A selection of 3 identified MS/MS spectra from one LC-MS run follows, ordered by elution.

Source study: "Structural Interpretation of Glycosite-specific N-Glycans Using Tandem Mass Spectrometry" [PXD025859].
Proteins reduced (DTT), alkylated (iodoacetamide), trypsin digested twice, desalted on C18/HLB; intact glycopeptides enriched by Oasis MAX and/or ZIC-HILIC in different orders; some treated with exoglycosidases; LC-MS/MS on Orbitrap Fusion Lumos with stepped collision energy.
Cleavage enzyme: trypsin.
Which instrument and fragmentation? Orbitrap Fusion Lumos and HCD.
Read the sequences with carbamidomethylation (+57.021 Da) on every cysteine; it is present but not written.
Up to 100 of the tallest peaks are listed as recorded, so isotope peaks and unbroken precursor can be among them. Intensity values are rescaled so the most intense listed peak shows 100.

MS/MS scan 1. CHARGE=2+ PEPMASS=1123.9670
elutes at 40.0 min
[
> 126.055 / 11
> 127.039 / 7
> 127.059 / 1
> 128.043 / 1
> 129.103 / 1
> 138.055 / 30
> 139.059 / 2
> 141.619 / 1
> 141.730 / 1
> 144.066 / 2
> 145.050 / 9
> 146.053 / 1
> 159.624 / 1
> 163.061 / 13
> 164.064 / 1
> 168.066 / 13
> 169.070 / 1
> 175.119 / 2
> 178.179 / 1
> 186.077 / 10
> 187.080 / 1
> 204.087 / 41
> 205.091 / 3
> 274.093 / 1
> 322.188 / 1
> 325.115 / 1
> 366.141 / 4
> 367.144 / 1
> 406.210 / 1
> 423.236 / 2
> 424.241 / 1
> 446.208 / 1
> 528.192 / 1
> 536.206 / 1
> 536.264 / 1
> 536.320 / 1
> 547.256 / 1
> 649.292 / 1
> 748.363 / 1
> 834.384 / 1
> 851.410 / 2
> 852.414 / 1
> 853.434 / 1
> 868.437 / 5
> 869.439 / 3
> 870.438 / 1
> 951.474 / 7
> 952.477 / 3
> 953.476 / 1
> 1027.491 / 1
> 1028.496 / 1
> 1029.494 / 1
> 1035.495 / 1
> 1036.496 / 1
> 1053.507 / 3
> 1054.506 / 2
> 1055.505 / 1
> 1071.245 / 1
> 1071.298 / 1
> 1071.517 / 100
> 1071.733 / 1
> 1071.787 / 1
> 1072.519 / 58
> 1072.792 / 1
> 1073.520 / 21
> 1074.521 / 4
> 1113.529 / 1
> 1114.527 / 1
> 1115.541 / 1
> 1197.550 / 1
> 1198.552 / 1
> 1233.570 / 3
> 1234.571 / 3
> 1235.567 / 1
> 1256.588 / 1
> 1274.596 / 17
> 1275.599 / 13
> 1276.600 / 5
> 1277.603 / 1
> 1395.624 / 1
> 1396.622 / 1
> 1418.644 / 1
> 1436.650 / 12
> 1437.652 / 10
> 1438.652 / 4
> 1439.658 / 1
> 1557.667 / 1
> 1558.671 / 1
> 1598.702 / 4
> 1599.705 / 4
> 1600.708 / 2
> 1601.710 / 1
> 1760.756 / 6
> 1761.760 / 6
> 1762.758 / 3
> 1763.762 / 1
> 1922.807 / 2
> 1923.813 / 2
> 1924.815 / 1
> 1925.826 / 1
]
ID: MSNITFR, glycosylated (about 1378 Da of glycan, composition uncertain)
Certainty: probable, 90%
Annotated peaks: 1071.517: Y1+, 1072.519: Y1+ iso1, 204.087: ox HexNAc, 138.055: ox HexNAc fragment, 1073.520: Y1+ iso2, 1274.596: Y2+, 1275.599: Y2+ iso1, 168.066: ox HexNAc-2H2O, 1436.650: Y3+, 186.077: ox HexNAc-H2O, 1437.652: Y3+ iso1, 1761.760: Y5+ iso1, 1760.756: Y5+, 868.437: Y0+, 1276.600: Y2+ iso2, 1598.702: Y4+, 1599.705: Y4+ iso1, 1074.521: Y1+ iso3, 366.141: ox HexHexNAc, 1438.652: Y3+ iso2, 205.091: ox HexNAc iso1, 1762.758: Y5+ iso2, 869.439: Y0+ iso1, 144.066: ox HexNAc fragment, 175.119: y(1)+, 139.059: ox HexNAc fragment iso1, 1600.708: Y4+ iso2, 423.236: y(3)+, 1277.603: Y2+ iso3, 1439.658: Y3+ iso3, 169.070: ox HexNAc-2H2O iso1, 1763.762: Y5+ iso3, 187.080: ox HexNAc-H2O iso1, 870.438: Y0+ iso2, 367.144: ox HexHexNAc iso1, 1601.710: Y4+ iso3, 424.241: y(3)+ iso1

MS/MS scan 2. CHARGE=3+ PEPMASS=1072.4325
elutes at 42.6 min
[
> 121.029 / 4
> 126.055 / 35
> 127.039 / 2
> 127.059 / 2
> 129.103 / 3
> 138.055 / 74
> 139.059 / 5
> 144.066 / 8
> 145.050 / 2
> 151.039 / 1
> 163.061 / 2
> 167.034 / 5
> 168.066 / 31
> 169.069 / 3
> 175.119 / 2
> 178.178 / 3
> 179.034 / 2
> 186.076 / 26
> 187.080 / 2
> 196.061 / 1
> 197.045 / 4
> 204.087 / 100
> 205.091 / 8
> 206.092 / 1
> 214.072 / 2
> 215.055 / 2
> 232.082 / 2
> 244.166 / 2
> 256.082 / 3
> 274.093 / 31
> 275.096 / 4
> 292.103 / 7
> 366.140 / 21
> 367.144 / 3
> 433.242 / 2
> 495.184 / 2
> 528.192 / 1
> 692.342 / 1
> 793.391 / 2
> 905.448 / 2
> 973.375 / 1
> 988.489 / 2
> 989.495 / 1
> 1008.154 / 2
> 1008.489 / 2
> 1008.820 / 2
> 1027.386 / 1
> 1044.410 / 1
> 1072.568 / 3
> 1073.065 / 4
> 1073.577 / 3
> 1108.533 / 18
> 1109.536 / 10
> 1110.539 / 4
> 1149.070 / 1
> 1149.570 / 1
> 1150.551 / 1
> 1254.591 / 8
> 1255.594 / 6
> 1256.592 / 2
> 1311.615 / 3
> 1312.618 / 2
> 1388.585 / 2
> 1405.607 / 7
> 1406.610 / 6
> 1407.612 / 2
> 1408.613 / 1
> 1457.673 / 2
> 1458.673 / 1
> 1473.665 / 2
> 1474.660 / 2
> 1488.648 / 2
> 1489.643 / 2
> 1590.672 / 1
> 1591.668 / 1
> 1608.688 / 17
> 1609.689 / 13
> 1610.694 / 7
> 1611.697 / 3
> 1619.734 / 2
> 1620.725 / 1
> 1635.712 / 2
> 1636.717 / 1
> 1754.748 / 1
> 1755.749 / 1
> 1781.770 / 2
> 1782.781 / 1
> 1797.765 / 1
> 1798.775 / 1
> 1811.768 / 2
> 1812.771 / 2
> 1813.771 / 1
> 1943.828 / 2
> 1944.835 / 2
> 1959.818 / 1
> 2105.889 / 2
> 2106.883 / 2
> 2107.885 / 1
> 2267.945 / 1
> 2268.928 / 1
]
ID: DYGNYTCVATNK plus an N-glycan near 1810 Da; its composition is open
Certainty: probable, 90%
Annotated peaks: 204.087: ox HexNAc, 138.055: ox HexNAc fragment, 168.066: ox HexNAc-2H2O, 186.076: ox HexNAc-H2O, 366.140: ox HexHexNAc, 1608.688: Y1+, 1609.689: Y1+ iso1, 205.091: ox HexNAc iso1, 144.066: ox HexNAc fragment, 1405.607: Y0+, 1610.694: Y1+ iso2, 1406.610: Y0+ iso1, 139.059: ox HexNAc fragment iso1, 129.103: y(1)-H2O+, 367.144: ox HexHexNAc iso1, 169.069: ox HexNAc-2H2O iso1, 1611.697: Y1+ iso3, 1811.768: Y2+, 1812.771: Y2+ iso1, 1407.612: Y0+ iso2, 187.080: ox HexNAc-H2O iso1, 433.242: y(4)+, 793.391: y(7)+, 692.342: y(6)+, 1813.771: Y2+ iso2, 1754.748: Y1+Fuc+, 973.375: b(8)+, 528.192: ox Hex2HexNAc, 206.092: ox HexNAc iso2, 1027.386: b(9)-NH3+, 1408.613: Y0+ iso3, 1044.410: b(9)+, 1755.749: Y1+Fuc+ iso1

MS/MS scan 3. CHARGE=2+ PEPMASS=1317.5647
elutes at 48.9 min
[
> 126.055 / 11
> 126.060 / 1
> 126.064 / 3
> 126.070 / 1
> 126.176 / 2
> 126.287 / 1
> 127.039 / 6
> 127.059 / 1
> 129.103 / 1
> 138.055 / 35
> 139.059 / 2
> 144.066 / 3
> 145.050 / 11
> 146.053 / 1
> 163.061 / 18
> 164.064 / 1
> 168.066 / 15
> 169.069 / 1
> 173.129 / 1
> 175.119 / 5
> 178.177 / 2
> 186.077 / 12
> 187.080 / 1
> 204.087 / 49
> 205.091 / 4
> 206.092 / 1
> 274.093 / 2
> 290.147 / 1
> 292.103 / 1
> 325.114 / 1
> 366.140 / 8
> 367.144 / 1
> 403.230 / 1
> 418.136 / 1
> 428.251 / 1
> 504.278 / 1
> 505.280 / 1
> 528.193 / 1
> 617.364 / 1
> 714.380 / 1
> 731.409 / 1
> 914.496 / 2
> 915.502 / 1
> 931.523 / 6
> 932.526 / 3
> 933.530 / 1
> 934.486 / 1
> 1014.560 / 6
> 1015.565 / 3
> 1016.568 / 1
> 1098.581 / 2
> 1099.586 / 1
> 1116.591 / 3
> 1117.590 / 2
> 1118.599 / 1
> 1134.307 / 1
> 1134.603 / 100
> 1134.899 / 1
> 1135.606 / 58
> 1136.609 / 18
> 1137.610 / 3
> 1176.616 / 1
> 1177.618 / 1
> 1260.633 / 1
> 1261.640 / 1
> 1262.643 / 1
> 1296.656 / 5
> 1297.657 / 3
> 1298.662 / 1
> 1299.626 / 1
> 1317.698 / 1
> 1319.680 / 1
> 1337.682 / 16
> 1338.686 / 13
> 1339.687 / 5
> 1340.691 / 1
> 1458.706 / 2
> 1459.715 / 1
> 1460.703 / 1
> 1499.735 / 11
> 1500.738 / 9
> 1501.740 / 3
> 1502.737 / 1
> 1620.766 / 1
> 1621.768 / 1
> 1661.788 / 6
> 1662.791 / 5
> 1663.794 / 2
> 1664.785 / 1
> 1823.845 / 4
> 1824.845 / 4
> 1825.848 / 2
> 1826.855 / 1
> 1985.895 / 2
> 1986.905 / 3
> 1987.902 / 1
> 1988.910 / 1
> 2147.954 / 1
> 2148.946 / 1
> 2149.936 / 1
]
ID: SINLTLDR with an N-glycan of about 1703 Da, composition not settled
Certainty: probable, 90%
Annotated peaks: 1134.603: Y1+, 1135.606: Y1+ iso1, 204.087: ox HexNAc, 138.055: ox HexNAc fragment, 1136.609: Y1+ iso2, 1337.682: Y2+, 168.066: ox HexNAc-2H2O, 1338.686: Y2+ iso1, 186.077: ox HexNAc-H2O, 1499.735: Y3+, 1500.738: Y3+ iso1, 366.140: ox HexHexNAc, 931.523: Y0+, 1661.788: Y4+, 175.119: y(1)+, 1662.791: Y4+ iso1, 1339.687: Y2+ iso2, 205.091: ox HexNAc iso1, 1823.845: Y5+, 1824.845: Y5+ iso1, 1137.610: Y1+ iso3, 1501.740: Y3+ iso2, 932.526: Y0+ iso1, 144.066: ox HexNAc fragment, 139.059: ox HexNAc fragment iso1, 1663.794: Y4+ iso2, 1825.848: Y5+ iso2, 504.278: y(4)+, 169.069: ox HexNAc-2H2O iso1, 173.129: a(2)+, 1502.737: Y3+ iso3, 367.144: ox HexHexNAc iso1, 1340.691: Y2+ iso3, 187.080: ox HexNAc-H2O iso1, 933.530: Y0+ iso2, 1664.785: Y4+ iso3, 1826.855: Y5+ iso3, 206.092: ox HexNAc iso2, 505.280: y(4)+ iso1